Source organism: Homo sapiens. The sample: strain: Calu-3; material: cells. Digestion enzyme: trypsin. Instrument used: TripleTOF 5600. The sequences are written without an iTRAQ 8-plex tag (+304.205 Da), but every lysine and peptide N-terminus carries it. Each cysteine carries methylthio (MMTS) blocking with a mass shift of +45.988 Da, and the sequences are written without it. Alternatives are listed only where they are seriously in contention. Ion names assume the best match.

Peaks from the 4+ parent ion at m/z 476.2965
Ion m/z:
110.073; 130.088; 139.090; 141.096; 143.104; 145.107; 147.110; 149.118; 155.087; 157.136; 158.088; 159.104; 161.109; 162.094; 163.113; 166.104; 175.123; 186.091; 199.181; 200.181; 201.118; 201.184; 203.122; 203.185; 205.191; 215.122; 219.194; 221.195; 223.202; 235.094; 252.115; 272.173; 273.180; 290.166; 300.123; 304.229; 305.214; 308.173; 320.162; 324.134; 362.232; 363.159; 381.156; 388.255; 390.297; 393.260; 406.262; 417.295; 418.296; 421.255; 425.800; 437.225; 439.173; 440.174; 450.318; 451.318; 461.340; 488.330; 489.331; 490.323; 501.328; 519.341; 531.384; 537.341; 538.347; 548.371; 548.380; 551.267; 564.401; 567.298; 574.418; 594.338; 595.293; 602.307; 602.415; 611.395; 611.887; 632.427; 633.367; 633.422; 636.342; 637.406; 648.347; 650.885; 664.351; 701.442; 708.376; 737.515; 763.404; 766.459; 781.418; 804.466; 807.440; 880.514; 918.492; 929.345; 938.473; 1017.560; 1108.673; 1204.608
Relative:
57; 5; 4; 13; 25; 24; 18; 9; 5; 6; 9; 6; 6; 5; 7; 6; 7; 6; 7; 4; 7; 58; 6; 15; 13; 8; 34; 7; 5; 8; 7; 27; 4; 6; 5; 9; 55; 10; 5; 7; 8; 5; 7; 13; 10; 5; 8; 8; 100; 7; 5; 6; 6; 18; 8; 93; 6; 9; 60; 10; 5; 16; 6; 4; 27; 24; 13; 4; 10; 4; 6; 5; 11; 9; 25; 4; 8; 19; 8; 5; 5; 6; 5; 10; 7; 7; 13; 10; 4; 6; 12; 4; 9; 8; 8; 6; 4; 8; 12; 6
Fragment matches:
  451.318 y1 +K
  538.347 y2 +S
  637.406 y3 +V
  766.459 y4 +E
  880.514 y5 +N
  1017.560 y6 +H
  594.338 y8²⁺ +GI
  650.885 y9²⁺ +L
  418.296 b1 +L
  489.331 b2 +A
  602.415 b3 +I
  633.367 b9²⁺
  390.297 a1
  461.340 a2
  574.418 a3
  308.173 GIH internal
  421.255 LGIH internal
  110.073 imm(H)
  305.214 tag ion
Best candidate: LAILGIHNEVSK (99%)
Modified residues: only the fixed ones
Elemental formula: C72[13C]14H148N22[15N]2O23
Calculated mass: 1901.1560 Da
Precursor mass error: +0.5 ppm
Intensity explained: 39%
Cleavages seen: 10 of 11
From protein: Alpha-actinin-1 (ACTN1, P12814)
Position in protein: 566-577
Precursor neutral mass: 1901.157 Da
Residues whose order the peaks leave open: G5-I6